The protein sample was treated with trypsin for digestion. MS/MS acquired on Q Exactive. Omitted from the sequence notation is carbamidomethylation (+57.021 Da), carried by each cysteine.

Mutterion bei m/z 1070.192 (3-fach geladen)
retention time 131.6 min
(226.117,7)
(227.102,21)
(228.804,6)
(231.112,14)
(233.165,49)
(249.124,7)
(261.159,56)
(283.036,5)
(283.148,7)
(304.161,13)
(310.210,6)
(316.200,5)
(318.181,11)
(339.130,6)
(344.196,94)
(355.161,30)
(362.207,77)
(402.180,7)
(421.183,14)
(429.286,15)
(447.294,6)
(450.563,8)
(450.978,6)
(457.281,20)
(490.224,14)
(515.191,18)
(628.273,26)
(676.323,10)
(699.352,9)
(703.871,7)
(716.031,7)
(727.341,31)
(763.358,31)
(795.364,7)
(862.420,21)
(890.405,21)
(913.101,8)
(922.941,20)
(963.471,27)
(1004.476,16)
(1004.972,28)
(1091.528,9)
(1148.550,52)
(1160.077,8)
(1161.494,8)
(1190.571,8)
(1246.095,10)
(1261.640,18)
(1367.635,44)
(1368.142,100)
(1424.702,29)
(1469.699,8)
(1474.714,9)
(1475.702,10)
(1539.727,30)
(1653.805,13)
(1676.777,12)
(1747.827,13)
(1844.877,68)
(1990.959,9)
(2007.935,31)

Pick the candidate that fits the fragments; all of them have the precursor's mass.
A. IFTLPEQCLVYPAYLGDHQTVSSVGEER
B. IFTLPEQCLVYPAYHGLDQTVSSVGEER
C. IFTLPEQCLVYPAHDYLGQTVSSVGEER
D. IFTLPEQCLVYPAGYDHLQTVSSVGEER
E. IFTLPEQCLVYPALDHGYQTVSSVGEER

C; IFTLPEQCLVYPAHDYLGQTVSSVGEER. Matching the b and y ions to the spectrum gives 18 for A, 18 for B, 22 for C, 18 for D and 18 for E.

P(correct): 99%
Fragment ions: 227.102 int PE | 231.112 int FT-H2O | 233.165 a2 | 249.124 int FT | 261.159 b2 | 304.161 y2 | 344.196 b3-H2O | 355.161 int PEQ | 362.207 b3 | 402.180 int QCL | 421.183 int PAHD | 457.281 b4-H2O | 490.224 y4 | 515.191 int PEQC | 628.273 int PEQCL | 676.323 y6 | 727.341 int PEQCLV | 763.358 y7 | 862.420 y8 | 922.941 y17²⁺ | 963.471 y9 | 1004.476 y18²⁺ | 1004.972 y18²⁺ isotope | 1091.528 y10 | 1148.550 y11 | 1190.571 y21²⁺ | 1246.095 y22-NH3²⁺ | 1261.640 y12 | 1367.635 y24²⁺ | 1368.142 y24²⁺ isotope | 1424.702 y13 | 1474.714 y26²⁺ | 1539.727 y14 | 1676.777 y15 | 1747.827 y16 | 1844.877 y17 | 2007.935 y18